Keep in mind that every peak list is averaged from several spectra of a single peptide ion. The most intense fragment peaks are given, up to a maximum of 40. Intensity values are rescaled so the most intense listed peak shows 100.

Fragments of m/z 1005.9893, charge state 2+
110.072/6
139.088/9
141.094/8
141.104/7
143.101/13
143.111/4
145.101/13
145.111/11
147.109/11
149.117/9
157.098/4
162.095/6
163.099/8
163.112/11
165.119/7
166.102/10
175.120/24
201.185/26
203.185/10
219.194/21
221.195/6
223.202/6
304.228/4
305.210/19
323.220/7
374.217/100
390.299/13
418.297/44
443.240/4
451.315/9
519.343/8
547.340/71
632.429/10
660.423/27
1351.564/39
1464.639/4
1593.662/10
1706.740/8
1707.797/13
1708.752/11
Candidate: [iTRAQ8plex]-IEIPGC[Carbamidomethyl]SLC[Carbamidomethyl]MGN[Deamidated]QAR, probability 90%
Modifications: an iTRAQ 8-plex tag on the N-terminus, carbamidomethylation on C6, carbamidomethylation on C9 and deamidation on N12; Formula: C75[13C]7H139N24[15N]O27S3; Monoisotopic mass: 2009.9640 Da; Explained intensity: 58%; Backbone bonds with an ion: 5 of 14
Fragment assignments: {"374.217": "y3", "547.340": "b2", "418.297": "b1", "1351.564": "y12", "660.423": "b3", "175.120": "y1", "305.210": "cleaved tag", "390.299": "a1", "632.429": "a3", "1593.662": "y14", "519.343": "a2", "1464.639": "y13"}

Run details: Sample species: Escherichia coli. The technique used to fragment the peptides was HCD.